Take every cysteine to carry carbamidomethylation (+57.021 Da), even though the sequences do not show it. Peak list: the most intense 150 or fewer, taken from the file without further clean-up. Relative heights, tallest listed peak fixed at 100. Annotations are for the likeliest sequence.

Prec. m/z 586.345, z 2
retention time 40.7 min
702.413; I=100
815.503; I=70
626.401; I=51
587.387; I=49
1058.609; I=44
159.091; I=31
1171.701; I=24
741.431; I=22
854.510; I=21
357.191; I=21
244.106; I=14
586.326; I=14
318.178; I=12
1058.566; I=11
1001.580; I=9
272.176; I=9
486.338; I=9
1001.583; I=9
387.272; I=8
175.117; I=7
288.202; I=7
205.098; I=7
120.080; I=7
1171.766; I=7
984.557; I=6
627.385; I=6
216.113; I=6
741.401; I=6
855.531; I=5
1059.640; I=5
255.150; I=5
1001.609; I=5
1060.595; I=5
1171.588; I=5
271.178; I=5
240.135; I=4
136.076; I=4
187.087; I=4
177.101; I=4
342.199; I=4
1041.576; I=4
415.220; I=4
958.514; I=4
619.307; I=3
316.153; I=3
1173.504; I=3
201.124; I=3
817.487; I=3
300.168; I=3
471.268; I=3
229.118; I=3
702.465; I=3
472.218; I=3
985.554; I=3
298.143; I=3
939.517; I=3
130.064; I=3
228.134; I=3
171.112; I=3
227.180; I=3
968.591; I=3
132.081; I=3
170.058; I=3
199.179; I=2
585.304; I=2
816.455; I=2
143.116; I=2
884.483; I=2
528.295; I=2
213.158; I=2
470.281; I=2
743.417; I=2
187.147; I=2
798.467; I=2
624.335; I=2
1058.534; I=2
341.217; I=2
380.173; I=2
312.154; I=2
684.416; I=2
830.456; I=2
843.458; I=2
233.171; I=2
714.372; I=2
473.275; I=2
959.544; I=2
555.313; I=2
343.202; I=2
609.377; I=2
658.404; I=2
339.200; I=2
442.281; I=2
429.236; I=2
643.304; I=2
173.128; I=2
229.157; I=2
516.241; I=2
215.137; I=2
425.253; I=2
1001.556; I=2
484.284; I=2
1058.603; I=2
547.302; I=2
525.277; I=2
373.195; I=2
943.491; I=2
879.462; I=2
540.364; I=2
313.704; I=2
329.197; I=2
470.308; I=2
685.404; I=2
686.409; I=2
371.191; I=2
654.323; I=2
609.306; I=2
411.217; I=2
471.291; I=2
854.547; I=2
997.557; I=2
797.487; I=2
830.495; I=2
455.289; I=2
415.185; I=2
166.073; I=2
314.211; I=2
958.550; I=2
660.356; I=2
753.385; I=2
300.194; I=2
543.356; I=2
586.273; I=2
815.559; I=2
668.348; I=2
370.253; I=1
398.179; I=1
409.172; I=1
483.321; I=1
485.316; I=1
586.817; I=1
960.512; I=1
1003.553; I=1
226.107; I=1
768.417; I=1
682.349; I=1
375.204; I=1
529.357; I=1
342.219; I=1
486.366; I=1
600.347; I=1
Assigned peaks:
ion	m/z
y1	175.117
y2	288.202
y3	387.272
y4	486.338
y6	702.413
y7	815.503
y8	1001.580
y9	1058.603
b2	171.112
b3	357.191
b4	470.281
b8	884.483
b9	997.557
y2-NH3	271.178
y6-H2O	684.416
y7-H2O	797.487
y7-NH3	798.467
y8-NH3	984.557
y9-NH3	1041.576
b6-H2O	668.348
a2	143.116
a3	329.197
a4	442.281
int TV-CO	173.128
int TV	201.124
int VI	213.158
int GW-CO	216.113
int LD	229.118
int GW	244.106
int WL-CO	272.176
int WL	300.168
int TVV	300.194
int DTVV	415.220
int LDTV	429.236
int GWLD	472.218
int WLDT	516.241
immonium W	159.091
y8-NH3 13C	985.554
Interpretation: IGWLDTVVIR
Posterior probability: 99%
Modifications: none
Calculated monoisotopic mass: 1170.6761 Da
Matched intensity: 42%
Backbone bonds with an ion: 8 of 9
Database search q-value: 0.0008

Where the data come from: Sample organism: Schistosoma haematobium. First in-depth proteomic characterisation of Schistosoma haematobium extracts that interact with the host: adult excretory/secretory products, adult tegument, egg excretory/secretory products and soluble egg antigens. Adult ES, tegument and egg ES were fractionated by OFFGEL electrophoresis into 24 fractions per replicate, while soluble egg antigen samples were digested in solution; numbers of replicates differ between extracts. Sample conditions: strain: Egyptian strain. Proteolytic enzyme: trypsin. Run on TripleTOF 5600.